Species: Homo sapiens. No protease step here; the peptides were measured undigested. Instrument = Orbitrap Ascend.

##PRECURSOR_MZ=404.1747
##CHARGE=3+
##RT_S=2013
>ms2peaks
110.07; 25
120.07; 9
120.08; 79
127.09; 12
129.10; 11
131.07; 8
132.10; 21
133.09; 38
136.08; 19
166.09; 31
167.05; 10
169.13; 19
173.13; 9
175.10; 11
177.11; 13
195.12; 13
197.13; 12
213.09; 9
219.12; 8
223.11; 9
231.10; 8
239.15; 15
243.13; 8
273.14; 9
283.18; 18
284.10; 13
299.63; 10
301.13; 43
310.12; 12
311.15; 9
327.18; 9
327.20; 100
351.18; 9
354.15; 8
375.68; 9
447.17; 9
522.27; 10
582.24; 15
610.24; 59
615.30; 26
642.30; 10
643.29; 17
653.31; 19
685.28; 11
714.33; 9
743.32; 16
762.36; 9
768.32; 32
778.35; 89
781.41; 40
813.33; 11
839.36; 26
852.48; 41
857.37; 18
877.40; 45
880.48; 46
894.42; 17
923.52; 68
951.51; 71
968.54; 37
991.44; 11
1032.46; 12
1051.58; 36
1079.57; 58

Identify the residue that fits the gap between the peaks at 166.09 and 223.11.
The peaks are 57.02 apart, matching glycine (G) with residue mass 57.02.

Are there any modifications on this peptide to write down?
No modification to report.

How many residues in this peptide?
11 amino acid residues.

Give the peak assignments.
166.09: y1+, 223.11: y2+, 231.10: b4++, 299.63: b5++, 685.28: b6+, 857.37: b8+, 768.32: b7-H2O+, 839.36: b8-H2O+, 110.07: immonium H, 120.08: immonium F

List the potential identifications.
HHADHSTAMGF
Confidence in the match: 99%
Runners-up: -

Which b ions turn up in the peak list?
b4, b5, b6 and b8.